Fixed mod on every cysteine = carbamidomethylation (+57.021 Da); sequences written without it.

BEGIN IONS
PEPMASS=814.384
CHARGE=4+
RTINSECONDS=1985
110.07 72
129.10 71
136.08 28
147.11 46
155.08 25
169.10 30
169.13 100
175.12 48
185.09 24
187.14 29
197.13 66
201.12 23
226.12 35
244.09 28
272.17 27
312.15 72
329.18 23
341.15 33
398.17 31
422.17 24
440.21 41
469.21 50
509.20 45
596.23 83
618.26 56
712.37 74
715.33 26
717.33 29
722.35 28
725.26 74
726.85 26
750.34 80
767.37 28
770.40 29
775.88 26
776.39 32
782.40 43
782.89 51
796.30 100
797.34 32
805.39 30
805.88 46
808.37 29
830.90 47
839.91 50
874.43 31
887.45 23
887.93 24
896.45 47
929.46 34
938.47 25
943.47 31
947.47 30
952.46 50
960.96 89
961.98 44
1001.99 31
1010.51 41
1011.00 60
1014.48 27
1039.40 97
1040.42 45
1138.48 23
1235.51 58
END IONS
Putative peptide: ETQGALDVKEEHNVQLEVPVDQAESSCDK (99%)
Mods: only the fixed ones
Calculated monoisotopic mass: 3253.5045 Da
Bonds covered: 14 of 28
Neutral mass: 3253.507 Da
Residues the ladder does not order: E1-D7, V8-V14, D21-Q22, C27-D28
Annotation:
- y1, 147.11
- y3, 422.17
- y4, 509.20
- y5, 596.23
- y6, 725.26
- y7, 796.30
- y9, 1039.40
- y10, 1138.48
- y11, 1235.51
- y11 2+, 618.26
- b7, 715.33
- b14 2+, 775.88
- b15 2+, 839.91
- b16 2+, 896.45
- b17 2+, 960.96
- b18 2+, 1010.51
- y1-H2O, 129.10
- b3-H2O, 341.15
- b4-H2O, 398.17
- b5-H2O, 469.21
- b13-H2O 2+, 717.33
- b14-NH3 2+, 767.37
- b15-H2O 2+, 830.90
- b16-H2O 2+, 887.45
- b16-NH3 2+, 887.93
- b17-NH3 2+, 952.46
- b18-NH3 2+, 1001.99
- int(VP-CO), 169.13
- int(VP), 197.13
- int(DQ), 244.09
- int(PVD), 312.15
- int(PVDQ), 440.21
- immonium H, 110.07
- b14 2+ isotope, 776.39
- b18 2+ isotope, 1011.00

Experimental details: Conditions of this sample: run type: standard. Ions fragmented via HCD. These are synthetic peptides, not a digest.